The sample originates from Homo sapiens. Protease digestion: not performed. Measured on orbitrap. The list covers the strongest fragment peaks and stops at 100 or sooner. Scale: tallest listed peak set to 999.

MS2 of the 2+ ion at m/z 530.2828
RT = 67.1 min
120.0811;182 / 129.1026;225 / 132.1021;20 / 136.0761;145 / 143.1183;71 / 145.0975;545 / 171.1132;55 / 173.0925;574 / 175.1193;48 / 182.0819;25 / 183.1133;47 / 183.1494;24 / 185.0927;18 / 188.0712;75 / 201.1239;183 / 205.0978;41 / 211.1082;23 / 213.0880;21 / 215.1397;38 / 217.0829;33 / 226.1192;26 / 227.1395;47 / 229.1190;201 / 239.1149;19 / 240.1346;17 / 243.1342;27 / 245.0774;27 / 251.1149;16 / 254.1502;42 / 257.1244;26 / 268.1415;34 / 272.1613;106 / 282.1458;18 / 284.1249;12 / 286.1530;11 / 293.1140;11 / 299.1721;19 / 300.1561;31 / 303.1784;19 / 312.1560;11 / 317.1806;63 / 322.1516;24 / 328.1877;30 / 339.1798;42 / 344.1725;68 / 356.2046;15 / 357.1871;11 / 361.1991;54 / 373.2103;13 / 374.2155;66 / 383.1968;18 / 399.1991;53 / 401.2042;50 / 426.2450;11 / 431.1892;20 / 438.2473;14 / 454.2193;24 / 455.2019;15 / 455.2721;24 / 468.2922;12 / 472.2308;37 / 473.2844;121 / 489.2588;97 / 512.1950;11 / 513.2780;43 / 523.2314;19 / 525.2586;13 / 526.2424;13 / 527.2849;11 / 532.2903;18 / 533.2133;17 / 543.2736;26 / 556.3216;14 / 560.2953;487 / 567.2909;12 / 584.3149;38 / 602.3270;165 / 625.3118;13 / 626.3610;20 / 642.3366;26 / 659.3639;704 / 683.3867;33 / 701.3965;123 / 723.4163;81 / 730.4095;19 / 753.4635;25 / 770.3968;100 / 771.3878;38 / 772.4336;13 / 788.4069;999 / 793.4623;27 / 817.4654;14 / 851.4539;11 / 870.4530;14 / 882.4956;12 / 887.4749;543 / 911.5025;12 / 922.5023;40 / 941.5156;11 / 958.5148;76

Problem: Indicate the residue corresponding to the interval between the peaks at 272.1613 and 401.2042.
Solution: Subtraction gives 129.0429, which matches the residue mass of glutamate (E) (129.0426).

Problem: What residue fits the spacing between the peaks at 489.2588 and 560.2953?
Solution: The difference is 71.0365, which corresponds to alanine (A), residue mass 71.0371.

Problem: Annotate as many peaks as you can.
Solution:
y1 +W: 205.0978
y2 +R: 361.1991
y3 +Q: 489.2588
y4 +A: 560.2953
y5 +V: 659.3639
y6 +E: 788.4069
y7 +V: 887.4749
y8 +A: 958.5148
b2 +TA: 173.0925
b3 +V: 272.1613
b4 +E: 401.2042
y2-NH3: 344.1725
y3-NH3: 472.2308
y4-NH3: 543.2736
y5-NH3: 642.3366
y6-H2O: 770.3968
y6-NH3: 771.3878
y7-NH3: 870.4530
b3-H2O: 254.1502
b4-H2O: 383.1968
a2: 145.0975
a4: 373.2103
AV-CO internal: 143.1183
AV internal: 171.1132
VE-CO internal: 201.1239
VE-H2O internal: 211.1082
VE internal: 229.1190
AVE-H2O internal: 282.1458
VAQ internal: 299.1721
AVE internal: 300.1561
VEV internal: 328.1877
AQR internal: 356.2046
VAQR internal: 455.2721

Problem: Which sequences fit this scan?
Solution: TAVEVAQRW (confidence 99%)